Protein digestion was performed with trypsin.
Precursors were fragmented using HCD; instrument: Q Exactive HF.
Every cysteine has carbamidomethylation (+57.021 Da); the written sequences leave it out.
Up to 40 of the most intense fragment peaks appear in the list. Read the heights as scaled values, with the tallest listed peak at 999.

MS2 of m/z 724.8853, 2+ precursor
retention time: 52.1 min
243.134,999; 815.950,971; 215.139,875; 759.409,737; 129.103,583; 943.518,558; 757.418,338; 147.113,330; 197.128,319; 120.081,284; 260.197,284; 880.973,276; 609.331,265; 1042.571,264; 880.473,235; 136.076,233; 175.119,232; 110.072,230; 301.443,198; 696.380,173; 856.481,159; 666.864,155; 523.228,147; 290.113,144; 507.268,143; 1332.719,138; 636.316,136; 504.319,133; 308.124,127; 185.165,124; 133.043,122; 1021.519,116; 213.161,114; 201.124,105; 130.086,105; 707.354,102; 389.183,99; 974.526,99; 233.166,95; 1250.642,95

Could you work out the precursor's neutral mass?
M = (m/z − 1.00728) × 2 = 1447.756 Da.

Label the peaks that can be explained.
175.12 y1, 507.27 y4, 757.42 y6, 856.48 y7, 943.52 y8, 1042.57 y9, 308.12 b3, 290.11 b3-H2O, 389.18 b4-H2O, 110.07 H immonium, 120.08 F immonium, 136.08 Y immonium

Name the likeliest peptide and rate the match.
YGSVVSVHLFGQR (very high)

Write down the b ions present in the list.
b3.